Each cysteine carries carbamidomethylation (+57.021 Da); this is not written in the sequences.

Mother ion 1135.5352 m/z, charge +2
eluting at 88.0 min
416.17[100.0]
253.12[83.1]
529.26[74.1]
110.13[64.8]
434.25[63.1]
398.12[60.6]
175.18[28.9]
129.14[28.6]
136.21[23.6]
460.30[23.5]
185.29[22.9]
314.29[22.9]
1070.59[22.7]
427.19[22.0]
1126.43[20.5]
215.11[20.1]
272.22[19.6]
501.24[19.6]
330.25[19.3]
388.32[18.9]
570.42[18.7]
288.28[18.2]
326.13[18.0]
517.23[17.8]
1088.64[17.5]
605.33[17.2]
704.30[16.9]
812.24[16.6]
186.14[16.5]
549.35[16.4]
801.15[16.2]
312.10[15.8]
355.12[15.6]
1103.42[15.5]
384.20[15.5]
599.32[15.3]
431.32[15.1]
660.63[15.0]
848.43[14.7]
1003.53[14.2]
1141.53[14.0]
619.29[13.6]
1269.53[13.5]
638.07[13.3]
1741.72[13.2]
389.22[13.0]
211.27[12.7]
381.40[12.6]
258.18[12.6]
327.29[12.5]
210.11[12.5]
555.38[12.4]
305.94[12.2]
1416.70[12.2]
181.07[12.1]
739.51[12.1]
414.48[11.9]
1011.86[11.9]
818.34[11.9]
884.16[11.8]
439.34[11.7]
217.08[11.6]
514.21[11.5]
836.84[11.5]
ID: HDYLPLDFQASTSVFDSTAR
Posterior probability: 0.99
Not ruled out: -
PTMs: none
Theoretical neutral mass: 2269.0651 Da
Error: -4.1 ppm
Backbone bonds with an ion: 11 of 19
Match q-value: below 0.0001
Precursor neutral mass: 2269.056 Da
Stretches of unproven order: H1-D2, P5-L6, S11-F15, S17-A19
Interpreted peaks: 175.18 -> y1, 434.25 -> y4, 549.35 -> y5, 1070.59 -> y10, 1141.53 -> y11, 1269.53 -> y12, 1416.70 -> y13, 1741.72 -> y16, 253.12 -> b2, 416.17 -> b3, 529.26 -> b4, 739.51 -> b6, 330.25 -> y3-NH3, 398.12 -> b3-H2O, 388.32 -> a3, 501.24 -> a4, 1126.43 -> parent-H2O 2+, 136.21 -> immonium Y

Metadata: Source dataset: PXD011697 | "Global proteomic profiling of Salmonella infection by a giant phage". Conditions of this sample: organism: Salmonella enterica serovar Typhimurium; material: cells; medium: M9CA medium with glucose. Peptides were produced with trypsin as the protease. Acquisition was done on Orbitrap Fusion Lumos. The fragment scans are low resolution (about ±0.5 m/z).